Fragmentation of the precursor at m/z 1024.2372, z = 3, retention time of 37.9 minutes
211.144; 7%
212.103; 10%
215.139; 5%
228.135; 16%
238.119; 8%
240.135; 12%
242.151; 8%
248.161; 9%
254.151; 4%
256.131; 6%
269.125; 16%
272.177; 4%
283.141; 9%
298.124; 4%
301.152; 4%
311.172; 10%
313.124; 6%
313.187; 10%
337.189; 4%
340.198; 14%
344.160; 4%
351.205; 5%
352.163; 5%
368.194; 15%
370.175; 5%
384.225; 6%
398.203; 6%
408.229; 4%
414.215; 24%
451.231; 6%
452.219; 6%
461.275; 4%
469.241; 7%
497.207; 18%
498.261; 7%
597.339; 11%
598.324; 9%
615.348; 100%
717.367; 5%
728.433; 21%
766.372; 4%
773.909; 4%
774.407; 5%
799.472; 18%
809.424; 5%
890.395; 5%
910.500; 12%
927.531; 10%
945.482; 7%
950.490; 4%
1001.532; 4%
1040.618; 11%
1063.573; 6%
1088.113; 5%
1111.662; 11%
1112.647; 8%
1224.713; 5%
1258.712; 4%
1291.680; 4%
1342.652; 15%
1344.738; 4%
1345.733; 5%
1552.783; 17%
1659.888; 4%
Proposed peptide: VSNPASLEVAGFRNQYLIALQALPGNVTK
Est. probability: 0.90
Modified residues: none
Calculated monoisotopic mass: 3069.6611 Da
Error: +9.3 ppm
Share of listed intensity explained: 64%
Bond coverage: 11 of 28
Measured neutral mass: 3069.690 Da
Order not fixed by the main ion series: V1-N3, S6-I18, P24-G25, N26-V27, T28-K29
Fragment annotation:
- 248.161: y2
- 461.275: y4
- 615.348: y6
- 728.433: y7
- 799.472: y8
- 927.531: y9
- 1040.618: y10
- 1111.662: y11
- 301.152: b3
- 398.203: b4
- 469.241: b5
- 597.339: y6-H2O
- 598.324: y6-NH3
- 910.500: y9-NH3
- 283.141: b3-H2O
- 451.231: b5-H2O
- 452.219: b5-NH3
- 950.490: b10-H2O
- 1552.783: b15-H2O
- 1063.573: b20-H2O++
- 211.144: internal-LP
- 212.103: internal-NP
- 228.135: internal-VAG
- 238.119: internal-PAS-H2O
- 242.151: internal-LQ
- 256.131: internal-PAS
- 269.125: internal-PGN
- 313.187: internal-ALQ
- 368.194: internal-PGNV
- 370.175: internal-SNPA
- 384.225: internal-ALQA
- 498.261: internal-PASLE

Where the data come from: Organism: Nitrospira moscoviensis. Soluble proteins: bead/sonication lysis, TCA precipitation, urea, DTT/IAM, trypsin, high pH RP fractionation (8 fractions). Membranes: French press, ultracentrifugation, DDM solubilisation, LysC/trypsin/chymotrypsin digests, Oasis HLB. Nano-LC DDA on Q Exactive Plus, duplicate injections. The sample: strain: M-1; genome: NZ_CP011801.1; material: cells; medium: NOB mineral salts medium with nitrite; setting: membrane bioreactor, steady state; extract: membrane protein fraction (DDM solubilised). The protein sample was treated with trypsin for digestion.